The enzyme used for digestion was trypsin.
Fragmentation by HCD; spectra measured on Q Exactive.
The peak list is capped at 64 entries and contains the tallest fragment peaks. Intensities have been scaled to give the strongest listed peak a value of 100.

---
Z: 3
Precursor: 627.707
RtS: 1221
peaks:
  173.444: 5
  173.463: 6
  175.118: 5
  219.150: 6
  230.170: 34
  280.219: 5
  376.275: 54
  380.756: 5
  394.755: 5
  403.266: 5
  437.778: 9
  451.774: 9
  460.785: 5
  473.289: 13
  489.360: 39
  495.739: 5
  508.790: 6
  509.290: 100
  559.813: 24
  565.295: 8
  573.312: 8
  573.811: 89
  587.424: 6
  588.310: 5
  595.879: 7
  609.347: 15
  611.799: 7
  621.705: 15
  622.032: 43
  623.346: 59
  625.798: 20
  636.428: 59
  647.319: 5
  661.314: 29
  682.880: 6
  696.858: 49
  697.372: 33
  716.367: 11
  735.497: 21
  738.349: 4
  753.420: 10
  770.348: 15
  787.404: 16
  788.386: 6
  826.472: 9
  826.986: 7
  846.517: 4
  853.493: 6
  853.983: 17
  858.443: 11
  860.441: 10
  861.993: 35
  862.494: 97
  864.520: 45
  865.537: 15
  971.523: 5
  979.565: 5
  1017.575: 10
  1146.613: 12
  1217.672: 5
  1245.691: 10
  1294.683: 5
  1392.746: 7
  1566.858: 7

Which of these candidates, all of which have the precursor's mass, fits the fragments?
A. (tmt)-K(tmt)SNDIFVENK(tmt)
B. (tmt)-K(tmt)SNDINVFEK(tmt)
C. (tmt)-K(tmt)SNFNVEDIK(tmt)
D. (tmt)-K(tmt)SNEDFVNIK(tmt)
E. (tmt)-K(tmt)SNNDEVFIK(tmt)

Option E. Match counts for b and y ions: 5 for A, 5 for B, 7 for C, 7 for D and 17 for E.

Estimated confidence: 0.99
Marked peaks: 509.290 [b5++], 573.811 [b6++], 623.346 [b7++], 636.428 [y3], 376.275 [y1], 622.032 [precursor-NH3+++], 489.360 [y2], 230.170 [cleaved tag], 735.497 [y4], 621.705 [precursor-H2O+++], 1146.613 [b6], 753.420 [b9++], 1017.575 [b5], 1245.691 [b7], 451.774 [b4++], 565.295 [b6-NH3++], 1392.746 [b8], 587.424 [b1], 394.755 [b3++], 1294.683 [y9], 979.565 [y6]